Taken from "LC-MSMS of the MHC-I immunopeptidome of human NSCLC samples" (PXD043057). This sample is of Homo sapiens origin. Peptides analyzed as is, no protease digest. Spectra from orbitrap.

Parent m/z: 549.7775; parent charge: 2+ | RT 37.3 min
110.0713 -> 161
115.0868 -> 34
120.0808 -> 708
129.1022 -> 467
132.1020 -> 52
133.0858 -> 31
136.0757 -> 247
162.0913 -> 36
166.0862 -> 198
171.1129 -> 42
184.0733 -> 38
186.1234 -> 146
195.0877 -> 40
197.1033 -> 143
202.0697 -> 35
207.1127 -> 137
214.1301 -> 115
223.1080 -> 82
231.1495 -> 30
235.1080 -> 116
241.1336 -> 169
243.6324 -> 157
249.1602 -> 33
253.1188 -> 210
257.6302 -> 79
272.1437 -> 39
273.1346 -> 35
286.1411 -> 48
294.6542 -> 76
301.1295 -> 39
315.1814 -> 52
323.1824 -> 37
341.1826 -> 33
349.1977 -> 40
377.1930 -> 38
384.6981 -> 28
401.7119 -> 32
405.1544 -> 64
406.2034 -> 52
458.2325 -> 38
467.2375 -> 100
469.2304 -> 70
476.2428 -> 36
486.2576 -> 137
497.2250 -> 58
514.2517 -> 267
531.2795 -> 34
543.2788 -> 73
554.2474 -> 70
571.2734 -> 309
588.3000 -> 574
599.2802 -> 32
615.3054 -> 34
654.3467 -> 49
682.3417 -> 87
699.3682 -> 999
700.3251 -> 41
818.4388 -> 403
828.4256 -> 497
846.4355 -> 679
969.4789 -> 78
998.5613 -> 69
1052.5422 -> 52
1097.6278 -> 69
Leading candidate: GRYHGKFSF
Confidence: confident
Also possible: nothing close
PTMs: none
Calculated mass: 1097.5407 Da
Bond coverage: 7 of 8
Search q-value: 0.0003
Peak identities:
166.0862	y1+
253.1188	y2+
214.1301	b2+
377.1930	b3+
514.2517	b4+
257.6302	b4++
571.2734	b5+
286.1411	b5++
699.3682	b6+
846.4355	b7+
467.2375	b8++
235.1080	y2-H2O+
197.1033	b2-NH3+
497.2250	b4-NH3+
554.2474	b5-NH3+
682.3417	b6-NH3+
341.1826	b6-H2O++
828.4256	b7-H2O+
458.2325	b8-H2O++
349.1977	a3+
486.2576	a4+
543.2788	a5+
818.4388	a7+
186.1234	internal GK
195.0877	internal HG
273.1346	internal YH-CO
301.1295	internal YH
323.1824	internal HGK
110.0713	immonium H
120.0808	immonium F
136.0757	immonium Y